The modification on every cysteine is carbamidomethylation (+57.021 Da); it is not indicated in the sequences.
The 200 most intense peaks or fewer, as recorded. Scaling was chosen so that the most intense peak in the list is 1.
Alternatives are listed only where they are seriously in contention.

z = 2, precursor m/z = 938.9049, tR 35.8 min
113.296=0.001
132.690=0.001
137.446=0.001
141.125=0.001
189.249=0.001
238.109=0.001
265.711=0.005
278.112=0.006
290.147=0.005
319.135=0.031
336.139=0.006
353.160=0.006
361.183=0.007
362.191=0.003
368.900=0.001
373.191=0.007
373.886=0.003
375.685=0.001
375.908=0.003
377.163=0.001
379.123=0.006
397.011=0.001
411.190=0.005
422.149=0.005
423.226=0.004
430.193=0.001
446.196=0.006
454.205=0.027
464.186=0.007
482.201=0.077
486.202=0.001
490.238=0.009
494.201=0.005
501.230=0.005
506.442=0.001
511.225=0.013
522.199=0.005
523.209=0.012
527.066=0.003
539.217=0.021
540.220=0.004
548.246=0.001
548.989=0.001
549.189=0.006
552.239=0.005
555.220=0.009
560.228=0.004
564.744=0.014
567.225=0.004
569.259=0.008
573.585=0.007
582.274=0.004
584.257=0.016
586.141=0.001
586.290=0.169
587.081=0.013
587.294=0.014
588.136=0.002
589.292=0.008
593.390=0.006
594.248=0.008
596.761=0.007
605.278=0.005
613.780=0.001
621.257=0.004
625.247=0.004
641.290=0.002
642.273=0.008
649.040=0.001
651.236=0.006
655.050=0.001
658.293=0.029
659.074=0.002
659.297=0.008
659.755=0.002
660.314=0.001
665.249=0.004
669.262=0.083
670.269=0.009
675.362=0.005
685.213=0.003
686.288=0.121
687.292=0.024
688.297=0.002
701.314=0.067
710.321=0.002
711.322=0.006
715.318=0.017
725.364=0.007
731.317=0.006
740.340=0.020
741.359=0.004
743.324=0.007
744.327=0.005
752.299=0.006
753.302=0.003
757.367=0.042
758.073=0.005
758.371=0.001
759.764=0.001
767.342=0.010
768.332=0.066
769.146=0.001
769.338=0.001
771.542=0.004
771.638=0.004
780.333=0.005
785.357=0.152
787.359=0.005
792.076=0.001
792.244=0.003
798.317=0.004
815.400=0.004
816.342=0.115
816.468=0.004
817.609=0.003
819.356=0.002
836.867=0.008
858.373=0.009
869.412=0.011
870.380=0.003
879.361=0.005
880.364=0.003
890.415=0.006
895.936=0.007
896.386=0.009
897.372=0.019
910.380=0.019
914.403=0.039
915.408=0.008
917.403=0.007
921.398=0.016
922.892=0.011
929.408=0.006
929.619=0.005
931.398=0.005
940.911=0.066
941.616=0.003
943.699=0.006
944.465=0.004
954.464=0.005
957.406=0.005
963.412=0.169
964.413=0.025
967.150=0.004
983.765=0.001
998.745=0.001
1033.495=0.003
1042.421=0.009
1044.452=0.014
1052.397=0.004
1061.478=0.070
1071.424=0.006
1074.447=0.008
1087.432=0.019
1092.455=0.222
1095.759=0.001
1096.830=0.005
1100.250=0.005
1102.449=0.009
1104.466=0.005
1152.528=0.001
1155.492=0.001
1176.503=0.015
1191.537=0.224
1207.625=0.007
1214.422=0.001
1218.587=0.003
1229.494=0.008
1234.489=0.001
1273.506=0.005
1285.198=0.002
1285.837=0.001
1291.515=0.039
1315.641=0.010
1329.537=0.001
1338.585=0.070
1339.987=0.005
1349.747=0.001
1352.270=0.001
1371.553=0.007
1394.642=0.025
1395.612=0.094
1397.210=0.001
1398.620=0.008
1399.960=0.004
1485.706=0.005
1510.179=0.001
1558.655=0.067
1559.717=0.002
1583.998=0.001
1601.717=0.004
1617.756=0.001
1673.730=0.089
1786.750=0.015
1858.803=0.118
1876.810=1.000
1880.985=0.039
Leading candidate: GFNYGFVEFDDPGAADR
Confidence: very strong, 99%
Modified residues: none
Formula: C85H113N21O28
Monoisotopic mass: 1875.8064 Da
Intensity explained: 76%
Bonds covered: 13 of 16
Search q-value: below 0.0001
Protein: RRM domain-containing protein (PDIGIT_LOCUS5729, A0A9W4UC89)
Ions assigned:
* 278.112 = int NY
* 290.147 = y2
* 319.135 = b3
* 361.183 = y3
* 454.205 = a4
* 464.186 = b4-H2O
* 482.201 = b4
* 511.225 = a5
* 522.199 = b5-NH3
* 539.217 = b5
* 540.220 = b5 iso1
* 569.259 = y6-NH3
* 586.290 = y6
* 587.294 = y6 iso1
* 658.293 = a6
* 659.297 = a6 iso1
* 669.262 = b6-NH3
* 670.269 = b6-NH3 iso1
* 686.288 = b6
* 687.292 = b6 iso1
* 688.297 = b6 iso2
* 701.314 = y7
* 757.367 = a7
* 758.371 = a7 iso1
* 767.342 = b7-H2O
* 768.332 = b7-NH3
* 769.338 = b7-NH3 iso1
* 785.357 = b7
* 816.342 = y8
* 836.867 = y15 2+
* 896.386 = b8-H2O
* 897.372 = b8-NH3
* 910.380 = y16 2+
* 914.403 = b8
* 915.408 = b8 iso1
* 963.412 = y9
* 964.413 = y9 iso1
* 1044.452 = b9-NH3
* 1061.478 = b9
* 1074.447 = y10-H2O
* 1092.455 = y10
* 1176.503 = b10
* 1191.537 = y11
* 1273.506 = b11-H2O
* 1291.515 = b11
* 1338.585 = y12
* 1371.553 = b12-NH3
* 1395.612 = y13
* 1558.655 = y14
* 1876.810 = precursor

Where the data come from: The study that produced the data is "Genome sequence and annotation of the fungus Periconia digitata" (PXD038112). The sample originates from Periconia digitata. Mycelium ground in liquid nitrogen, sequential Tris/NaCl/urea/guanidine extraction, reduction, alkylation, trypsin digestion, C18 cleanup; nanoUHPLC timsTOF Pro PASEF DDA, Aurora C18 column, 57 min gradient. Recorded for this sample: strain: Y3 (CNCM I-4278); material: mycelium. Peptides were generated by digestion with trypsin. Data acquired on timsTOF Pro.